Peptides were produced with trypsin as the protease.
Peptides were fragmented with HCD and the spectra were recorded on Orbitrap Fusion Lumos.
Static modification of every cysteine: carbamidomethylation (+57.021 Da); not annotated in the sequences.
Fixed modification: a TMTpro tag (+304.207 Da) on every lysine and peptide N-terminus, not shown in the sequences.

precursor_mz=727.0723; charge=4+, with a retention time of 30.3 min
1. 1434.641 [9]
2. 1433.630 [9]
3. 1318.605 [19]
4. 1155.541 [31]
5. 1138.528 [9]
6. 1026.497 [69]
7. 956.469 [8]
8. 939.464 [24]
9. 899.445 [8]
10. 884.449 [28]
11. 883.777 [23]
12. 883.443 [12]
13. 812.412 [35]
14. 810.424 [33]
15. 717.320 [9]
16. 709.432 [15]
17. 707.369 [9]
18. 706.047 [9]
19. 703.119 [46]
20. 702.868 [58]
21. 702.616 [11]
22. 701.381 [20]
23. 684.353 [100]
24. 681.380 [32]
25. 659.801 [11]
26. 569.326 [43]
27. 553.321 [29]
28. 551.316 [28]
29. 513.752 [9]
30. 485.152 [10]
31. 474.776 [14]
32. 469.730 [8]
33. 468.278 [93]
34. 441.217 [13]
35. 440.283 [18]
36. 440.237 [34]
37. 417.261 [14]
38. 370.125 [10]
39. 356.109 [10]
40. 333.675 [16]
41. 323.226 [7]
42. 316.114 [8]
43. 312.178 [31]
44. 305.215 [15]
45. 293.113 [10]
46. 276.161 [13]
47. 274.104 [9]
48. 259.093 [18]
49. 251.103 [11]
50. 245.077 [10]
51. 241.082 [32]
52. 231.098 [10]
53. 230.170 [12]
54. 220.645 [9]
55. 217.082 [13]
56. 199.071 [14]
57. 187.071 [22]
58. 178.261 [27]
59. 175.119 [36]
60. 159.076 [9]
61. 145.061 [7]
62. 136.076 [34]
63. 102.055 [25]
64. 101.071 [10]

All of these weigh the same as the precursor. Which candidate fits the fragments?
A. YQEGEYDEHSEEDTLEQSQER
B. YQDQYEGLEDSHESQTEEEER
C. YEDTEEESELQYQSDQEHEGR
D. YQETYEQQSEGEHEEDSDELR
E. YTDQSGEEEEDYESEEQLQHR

E; YTDQSGEEEEDYESEEQLQHR. Looking at matched b and y ions, we get 2 for A, 2 for B, 2 for C, 2 for D and 20 for E.

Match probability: 99%
Ion assignments: 175.119 -> y1; 312.178 -> y2; 440.237 -> y3; 553.321 -> y4; 681.380 -> y5; 810.424 -> y6; 939.464 -> y7; 1026.497 -> y8; 513.752 -> y8^2+; 1155.541 -> y9; 1318.605 -> y10; 659.801 -> y10^2+; 1433.630 -> y11; 717.320 -> y11^2+; 468.278 -> b1; 569.326 -> b2; 684.353 -> b3; 812.412 -> b4; 899.445 -> b5; 956.469 -> b6; 551.316 -> b2-H2O; 440.283 -> a1; 145.061 -> int(SG); 159.076 -> int(GE-CO); 187.071 -> int(GE); 199.071 -> int(TD-H2O); 217.082 -> int(TD); 231.098 -> int(EE-CO); 241.082 -> int(EE-H2O); 245.077 -> int(ED); 259.093 -> int(EE); 274.104 -> int(SGE); 293.113 -> int(YE); 316.114 -> int(GEE); 101.071 -> imm(Q); 102.055 -> imm(E); 136.076 -> imm(Y); 305.215 -> cleaved tag; 1434.641 -> y11 M+1